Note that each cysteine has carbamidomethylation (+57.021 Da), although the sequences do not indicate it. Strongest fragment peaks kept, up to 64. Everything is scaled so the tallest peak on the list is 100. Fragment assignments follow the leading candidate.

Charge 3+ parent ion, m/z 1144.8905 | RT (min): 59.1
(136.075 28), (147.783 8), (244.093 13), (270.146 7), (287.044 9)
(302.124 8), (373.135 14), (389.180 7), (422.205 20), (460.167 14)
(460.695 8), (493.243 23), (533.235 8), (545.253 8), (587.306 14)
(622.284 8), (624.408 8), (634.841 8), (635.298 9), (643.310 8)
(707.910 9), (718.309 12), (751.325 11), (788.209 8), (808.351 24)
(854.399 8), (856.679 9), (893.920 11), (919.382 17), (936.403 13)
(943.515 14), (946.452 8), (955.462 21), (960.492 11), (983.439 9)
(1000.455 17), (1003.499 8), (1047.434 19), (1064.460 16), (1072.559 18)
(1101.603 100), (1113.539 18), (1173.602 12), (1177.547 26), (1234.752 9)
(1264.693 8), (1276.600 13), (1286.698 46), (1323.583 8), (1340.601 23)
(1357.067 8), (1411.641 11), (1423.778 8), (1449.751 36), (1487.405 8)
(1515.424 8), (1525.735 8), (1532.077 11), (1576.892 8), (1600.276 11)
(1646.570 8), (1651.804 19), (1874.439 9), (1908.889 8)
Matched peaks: 422.21 [y3], 493.24 [y4], 622.28 [y5], 751.33 [y6], 808.35 [y7], 936.40 [y8], 1064.46 [y9], 1177.55 [y10], 1340.60 [y11], 1411.64 [y12], 943.52 [b9], 1072.56 [b10], 1173.60 [b11], 587.31 [b11 2+], 1286.70 [b12], 1449.75 [b13], 1651.80 [b15], 1908.89 [b17], 919.38 [y8-NH3], 1047.43 [y9-NH3], 1323.58 [y11-NH3], 983.44 [y17-H2O 2+], 270.15 [b3-H2O], 634.84 [b12-H2O 2+], 946.45 [b17-NH3 2+], 244.09 [int DQ], 373.14 [int DQE], 460.17 [int SDQE], 136.08 [imm(Y)]
Rank 1: SSLLGSRLEETLYSDQELAYLQQGEEAM(+15.99)QK (0.99)
PTMs: oxidation on M28
Elemental formula: C146H234N38O55S
Calculated mass: 3431.6402 Da
Matched intensity: 53%
Bond coverage: 17 of 29
Species: Homo sapiens
Residues whose order the peaks leave open: S1-E9, S14-D15, Q16-E17, M28-K30

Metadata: The biological source of the sample is Homo sapiens. Recorded for this sample: clinical group: histologically normal; time: fetal; material: testis; extract: basic reversed-phase peptide fractionation; method: basic reversed-phase fractionation, LTQ Orbitrap Elite; fraction: 04. enzyme=trypsin. How were the ions fragmented? By HCD.